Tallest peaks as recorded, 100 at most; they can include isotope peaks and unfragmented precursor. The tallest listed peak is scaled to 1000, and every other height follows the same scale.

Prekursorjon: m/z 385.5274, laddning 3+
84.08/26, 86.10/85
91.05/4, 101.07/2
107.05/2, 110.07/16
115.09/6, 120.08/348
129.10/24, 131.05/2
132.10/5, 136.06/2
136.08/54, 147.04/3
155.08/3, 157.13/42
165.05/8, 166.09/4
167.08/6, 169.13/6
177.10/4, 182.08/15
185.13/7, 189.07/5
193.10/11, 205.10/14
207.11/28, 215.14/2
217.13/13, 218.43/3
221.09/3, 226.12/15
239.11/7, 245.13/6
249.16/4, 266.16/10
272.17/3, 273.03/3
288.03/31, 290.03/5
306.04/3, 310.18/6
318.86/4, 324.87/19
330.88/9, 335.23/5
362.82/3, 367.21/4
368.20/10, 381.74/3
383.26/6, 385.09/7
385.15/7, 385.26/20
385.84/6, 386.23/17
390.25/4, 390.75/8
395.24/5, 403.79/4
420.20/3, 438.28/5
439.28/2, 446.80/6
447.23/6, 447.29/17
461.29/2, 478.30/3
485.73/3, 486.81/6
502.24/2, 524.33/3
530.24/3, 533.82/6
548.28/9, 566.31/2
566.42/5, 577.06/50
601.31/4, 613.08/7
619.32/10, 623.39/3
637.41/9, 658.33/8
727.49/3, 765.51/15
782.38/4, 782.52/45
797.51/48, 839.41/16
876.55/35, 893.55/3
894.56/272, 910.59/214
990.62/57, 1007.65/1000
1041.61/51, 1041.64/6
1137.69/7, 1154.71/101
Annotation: {"84.08": "imm(K-NH3)", "86.10": "imm(L/I)", "110.07": "imm(H)", "136.08": "imm(Y)", "157.13": "a2", "182.08": "y1", "185.13": "b2", "310.18": "y2", "420.20": "y7^2", "447.23": "y3", "485.73": "y8^2", "548.28": "y4", "601.31": "y5-H2O", "619.32": "y5", "782.38": "y6", "839.41": "y7"}
Candidates:
  ALMGYATHKY, 90%
PTMs: none
Chemical formula: C53H79N13O14S
Monoisotopic mass: 1153.5590 Da
Error: +1.2 ppm
Explained intensity: 10%
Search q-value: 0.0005
Protein's organism: Homo sapiens
Observed mass: 1153.560 Da
Order not fixed by the main ion series: A1-L2

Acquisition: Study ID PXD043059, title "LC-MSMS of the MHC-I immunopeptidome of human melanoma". Derived from Homo sapiens. The sample: extract: MHC class I immunoprecipitated peptides. These peptides were analyzed without prior protease digestion. The instrument was orbitrap.